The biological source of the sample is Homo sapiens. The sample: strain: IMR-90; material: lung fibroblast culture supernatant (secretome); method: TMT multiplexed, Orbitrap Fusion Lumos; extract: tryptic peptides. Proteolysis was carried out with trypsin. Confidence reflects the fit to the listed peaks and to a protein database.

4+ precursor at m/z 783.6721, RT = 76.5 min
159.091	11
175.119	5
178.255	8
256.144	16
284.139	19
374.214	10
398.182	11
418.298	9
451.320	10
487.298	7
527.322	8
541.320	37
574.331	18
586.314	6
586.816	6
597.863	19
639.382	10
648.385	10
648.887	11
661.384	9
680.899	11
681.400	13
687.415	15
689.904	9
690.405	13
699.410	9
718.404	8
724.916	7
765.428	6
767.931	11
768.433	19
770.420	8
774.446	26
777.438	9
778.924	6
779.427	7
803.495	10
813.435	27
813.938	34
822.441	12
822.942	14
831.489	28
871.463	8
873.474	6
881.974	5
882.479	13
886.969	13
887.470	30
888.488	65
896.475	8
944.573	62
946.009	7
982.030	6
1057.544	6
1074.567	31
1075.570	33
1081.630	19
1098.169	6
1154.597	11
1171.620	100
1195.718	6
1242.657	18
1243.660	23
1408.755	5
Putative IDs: {"(tmtpro)-LQDGLLHITTC(cam)SFVAPWNSLSLAQR": "99%"}
Modifications: a TMTpro tag on the N-terminus and carbamidomethylation on C11 | Calculated monoisotopic mass: 3130.6558 Da | Explained intensity: 79% | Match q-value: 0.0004 | Protein match: Metalloproteinase inhibitor 1 (TIMP1, P01033) | Protein positions: 112-136 | Organism: Homo sapiens | Residues whose order the peaks leave open: Q2-D3, T10-C11, F13-V14, A23-Q24
Fragment assignments: 159.091 -> imm W; 175.119 -> y1; 256.144 -> int PW-CO; 284.139 -> int PW; 374.214 -> y3; 398.182 -> int PWN; 418.298 -> b1; 487.298 -> y4; 541.320 -> b7(2+); 574.331 -> y5; 586.314 -> y10(2+); 586.816 -> y10(2+)+i; 597.863 -> b8(2+); 639.382 -> b9-H2O(2+); 648.385 -> b9(2+); 648.887 -> b9(2+)+i; 661.384 -> b3; 687.415 -> y6; 689.904 -> b10-H2O(2+); 690.405 -> a4; 718.404 -> b4; 774.446 -> y7; 778.924 -> b11(2+); 779.427 -> b11(2+)+i; 803.495 -> a5; 813.435 -> b12-H2O(2+); 813.938 -> b12-H2O(2+)+i; 822.441 -> b12(2+); 822.942 -> b12(2+)+i; 831.489 -> b5; 871.463 -> y8-NH3; 886.969 -> b13-H2O(2+); 888.488 -> y8; 944.573 -> b6; 1057.544 -> y9-NH3; 1074.567 -> y9; 1075.570 -> y9+i; 1081.630 -> b7; 1154.597 -> y10-NH3; 1171.620 -> y10; 1242.657 -> y11; 1243.660 -> y11+i